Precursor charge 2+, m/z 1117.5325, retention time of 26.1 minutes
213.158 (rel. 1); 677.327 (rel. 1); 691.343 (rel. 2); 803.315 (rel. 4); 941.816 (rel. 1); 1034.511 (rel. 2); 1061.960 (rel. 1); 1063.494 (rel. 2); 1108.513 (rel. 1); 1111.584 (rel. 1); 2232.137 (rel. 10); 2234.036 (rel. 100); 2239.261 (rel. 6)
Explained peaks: y9 (1063.494), b8 (803.315), precursor-H2O 2+ (1108.513), precursor (2234.036)
Proposed peptide: (cam)-SADESGQALLAASHYASDEVR
Conf.: 0.25
Could also be: SADE(cam)SGQALLAASHYASDEVR (0.05)
Positional isomers that this scan does not fully resolve.

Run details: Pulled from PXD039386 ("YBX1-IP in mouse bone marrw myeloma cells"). The sample comes from Mus musculus. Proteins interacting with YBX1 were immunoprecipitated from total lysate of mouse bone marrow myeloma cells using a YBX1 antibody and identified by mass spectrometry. Conditions of this sample: material: bone marrow myeloma cells; treatment: immunoprecipitation with anti-YBX1 antibody; extract: YBX1 immunoprecipitate, in-gel trypsin digest. Digest: trypsin. The instrument was Q Exactive HF, and the fragmentation method was CID.